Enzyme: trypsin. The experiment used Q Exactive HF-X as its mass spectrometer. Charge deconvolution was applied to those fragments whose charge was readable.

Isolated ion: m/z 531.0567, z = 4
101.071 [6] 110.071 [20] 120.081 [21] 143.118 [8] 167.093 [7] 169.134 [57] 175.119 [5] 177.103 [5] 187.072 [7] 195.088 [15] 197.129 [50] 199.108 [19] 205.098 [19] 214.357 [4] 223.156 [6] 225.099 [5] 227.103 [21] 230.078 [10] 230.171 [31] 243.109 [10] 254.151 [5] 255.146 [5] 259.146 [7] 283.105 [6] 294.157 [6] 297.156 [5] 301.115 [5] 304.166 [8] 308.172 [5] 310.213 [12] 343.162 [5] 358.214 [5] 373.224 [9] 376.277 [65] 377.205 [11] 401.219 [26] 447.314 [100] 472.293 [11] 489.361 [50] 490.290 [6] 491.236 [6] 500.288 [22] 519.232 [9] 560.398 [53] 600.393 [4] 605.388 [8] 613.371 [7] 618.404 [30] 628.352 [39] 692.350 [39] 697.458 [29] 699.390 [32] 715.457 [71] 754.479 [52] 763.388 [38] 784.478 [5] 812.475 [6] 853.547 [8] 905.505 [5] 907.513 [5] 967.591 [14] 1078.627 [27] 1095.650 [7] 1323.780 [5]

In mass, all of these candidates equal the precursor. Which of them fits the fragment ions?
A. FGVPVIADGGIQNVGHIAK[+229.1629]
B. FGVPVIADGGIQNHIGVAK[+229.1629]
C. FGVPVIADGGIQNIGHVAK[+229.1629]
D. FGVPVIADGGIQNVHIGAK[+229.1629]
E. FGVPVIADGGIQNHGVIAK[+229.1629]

Choose A, FGVPVIADGGIQNVGHIAK[+229.1629]. How many b and y ions match? 13 for A, 10 for B, 10 for C, 11 for D and 11 for E.

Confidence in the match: firm
Peak annotations: {"immonium Q": 101.07, "immonium H": 110.07, "immonium F": 120.08, "internal GH-CO": 167.09, "internal VP-CO": 169.13, "a2+": 177.10, "internal AD": 187.07, "internal GH": 195.09, "internal VP": 197.13, "b2+": 205.10, "internal DGG": 230.08, "intact tag": 230.17, "internal QN": 243.11, "internal GVP": 254.15, "internal VGH": 294.16, "internal ADGG": 301.12, "b3+": 304.17, "internal GHI": 308.17, "internal PVI": 310.21, "internal DGGI": 343.16, "a4+": 373.22, "y1+": 376.28, "b4+": 401.22, "y2+": 447.31, "a5+": 472.29, "b5+": 500.29, "y3+": 560.40, "b6+": 613.37, "y4+": 697.46, "y5+": 754.48, "y6+": 853.55, "y7+": 967.59, "y8-NH3+": 1078.63, "y8+": 1095.65}